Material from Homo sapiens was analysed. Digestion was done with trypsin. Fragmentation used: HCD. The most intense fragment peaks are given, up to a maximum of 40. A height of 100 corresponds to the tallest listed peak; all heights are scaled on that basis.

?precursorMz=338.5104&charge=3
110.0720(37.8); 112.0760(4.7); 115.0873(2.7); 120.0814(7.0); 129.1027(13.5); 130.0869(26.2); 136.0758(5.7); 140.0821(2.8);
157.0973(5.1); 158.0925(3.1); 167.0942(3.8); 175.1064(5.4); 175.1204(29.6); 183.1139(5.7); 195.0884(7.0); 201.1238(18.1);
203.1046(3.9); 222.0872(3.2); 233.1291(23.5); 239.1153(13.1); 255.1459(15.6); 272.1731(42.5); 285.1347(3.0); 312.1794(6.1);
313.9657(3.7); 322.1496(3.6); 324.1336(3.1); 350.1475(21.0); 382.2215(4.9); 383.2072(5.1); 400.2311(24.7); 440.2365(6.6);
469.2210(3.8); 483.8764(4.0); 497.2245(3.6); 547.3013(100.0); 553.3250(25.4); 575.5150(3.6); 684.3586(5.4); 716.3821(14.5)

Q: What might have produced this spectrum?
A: VETHFQPR
Match probability: 0.99

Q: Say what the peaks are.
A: 110.0720: imm H; 120.0814: imm F; 158.0925: y1-NH3; 175.1204: y1; 201.1238: a2; 239.1153: int(TH); 255.1459: y2-NH3; 272.1731: y2; 285.1347: int(HF); 382.2215: y3-H2O; 383.2072: y3-NH3; 400.2311: y3; 547.3013: y4; 684.3586: y5

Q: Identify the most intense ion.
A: Peak m/z 547.3013 -> y4: the last 4 residues (FQPR), charge 1+.